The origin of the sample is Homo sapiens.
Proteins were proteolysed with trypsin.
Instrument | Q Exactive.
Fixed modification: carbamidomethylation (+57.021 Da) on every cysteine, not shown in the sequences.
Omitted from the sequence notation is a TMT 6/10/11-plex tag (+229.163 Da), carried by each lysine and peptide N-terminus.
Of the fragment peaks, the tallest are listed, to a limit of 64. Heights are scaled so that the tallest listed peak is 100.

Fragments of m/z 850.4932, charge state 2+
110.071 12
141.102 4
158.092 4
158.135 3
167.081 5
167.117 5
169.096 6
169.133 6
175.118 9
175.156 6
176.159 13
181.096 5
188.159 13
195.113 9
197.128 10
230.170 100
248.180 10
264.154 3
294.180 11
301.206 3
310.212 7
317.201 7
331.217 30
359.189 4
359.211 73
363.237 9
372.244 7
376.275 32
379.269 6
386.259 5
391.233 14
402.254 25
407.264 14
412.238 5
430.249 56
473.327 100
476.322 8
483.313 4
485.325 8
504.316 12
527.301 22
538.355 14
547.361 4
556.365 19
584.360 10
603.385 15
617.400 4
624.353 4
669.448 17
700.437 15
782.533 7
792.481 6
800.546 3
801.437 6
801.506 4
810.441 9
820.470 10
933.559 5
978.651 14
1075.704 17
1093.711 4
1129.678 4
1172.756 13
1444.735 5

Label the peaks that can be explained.
y(1) +K at 376.275, y(2) +P at 473.327, b(1) +E at 359.211, b(2) +A at 430.249, b(3) +P at 527.301, b(4) +P at 624.353, b(6) +PV at 820.470, b(7) +L at 933.559, y(3)-H3PO4 at 556.365, y(4)-H3PO4 at 669.448, y(5)-H3PO4 at 782.533, y(7)-H3PO4 at 978.651, y(8)-H3PO4 at 1075.704, y(8)-H3PO4^2 at 538.355, y(9)-H3PO4 at 1172.756, b(2)-H2O at 412.238, b(9)-H3PO4 at 1129.678, a(1) at 331.217, a(2) at 402.254, a(6) at 792.481, precursor-H3PO4^2 at 801.506, internal-AP-CO at 141.102, internal-PP-CO at 167.117, internal-AP at 169.096, internal-PV-CO at 169.133, internal-PP at 195.113, internal-PV at 197.128, internal-PPV at 294.180, internal-PVL at 310.212, internal-PPPV at 391.233, internal-PPVL at 407.264, internal-PPPVL at 504.316, internal-PPPVLL at 617.400, whole tag at 230.170

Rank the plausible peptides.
{"EAPPPVLLT(ph)PK": 0.99}

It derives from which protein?
Protein PRRC2A (PRRC2A, P48634), residues 1339 to 1349.

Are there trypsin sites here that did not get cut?
No, none.